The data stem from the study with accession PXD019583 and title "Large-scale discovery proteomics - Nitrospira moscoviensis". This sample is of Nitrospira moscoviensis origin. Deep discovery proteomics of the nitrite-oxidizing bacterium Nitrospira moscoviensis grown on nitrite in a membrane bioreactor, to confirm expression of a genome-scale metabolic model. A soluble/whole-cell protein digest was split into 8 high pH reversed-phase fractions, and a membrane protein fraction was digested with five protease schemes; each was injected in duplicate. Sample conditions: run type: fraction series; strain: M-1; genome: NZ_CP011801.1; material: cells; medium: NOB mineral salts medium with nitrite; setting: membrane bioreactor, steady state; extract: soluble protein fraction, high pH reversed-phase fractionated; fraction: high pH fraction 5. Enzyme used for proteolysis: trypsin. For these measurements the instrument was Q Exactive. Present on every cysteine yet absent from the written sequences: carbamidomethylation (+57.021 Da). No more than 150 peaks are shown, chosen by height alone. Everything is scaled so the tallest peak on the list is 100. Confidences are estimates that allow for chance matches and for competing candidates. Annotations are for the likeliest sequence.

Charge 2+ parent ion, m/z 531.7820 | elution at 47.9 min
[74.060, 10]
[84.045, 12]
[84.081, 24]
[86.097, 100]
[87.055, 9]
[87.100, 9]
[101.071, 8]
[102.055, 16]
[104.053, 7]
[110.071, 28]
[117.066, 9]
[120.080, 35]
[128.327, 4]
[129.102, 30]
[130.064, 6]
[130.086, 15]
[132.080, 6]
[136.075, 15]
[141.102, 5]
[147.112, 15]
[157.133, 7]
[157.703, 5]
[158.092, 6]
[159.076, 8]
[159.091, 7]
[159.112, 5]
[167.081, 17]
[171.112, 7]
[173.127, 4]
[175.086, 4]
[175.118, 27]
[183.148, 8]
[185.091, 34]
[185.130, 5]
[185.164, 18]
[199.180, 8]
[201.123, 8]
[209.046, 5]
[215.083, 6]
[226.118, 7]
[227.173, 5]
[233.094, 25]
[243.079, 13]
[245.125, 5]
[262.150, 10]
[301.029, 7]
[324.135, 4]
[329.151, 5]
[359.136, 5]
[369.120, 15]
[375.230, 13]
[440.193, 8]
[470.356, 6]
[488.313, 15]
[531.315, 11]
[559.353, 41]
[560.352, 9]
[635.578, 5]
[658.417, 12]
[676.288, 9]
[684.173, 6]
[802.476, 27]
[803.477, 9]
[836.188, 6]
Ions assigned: y1 = 175.118 | y2 = 262.150 | y3 = 375.230 | y4 = 488.313 | y5 = 559.353 | y6 = 658.417 | y8 = 802.476 | y1-NH3 = 158.092 | y2-NH3 = 245.125 | b2-H2O = 243.079 | a1 = 102.055 | a2 = 233.094 | int VA = 171.112 | int LS-CO = 173.127 | int LL-CO = 199.180 | int LS = 201.123 | int LL = 227.173 | immonium E-H2O = 84.045 | immonium L/I = 86.097 | immonium M = 104.053 | immonium L/I iso1 = 87.100 | y5 iso1 = 560.352 | y8 iso1 = 803.477
Match: EMGSVALLSR (99%)
Modified residues: none
Elemental formula: C44H79N13O15S
Intensity explained: 47%
Cleavages seen: 7 of 9
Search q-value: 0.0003
Neutral mass: 1061.549 Da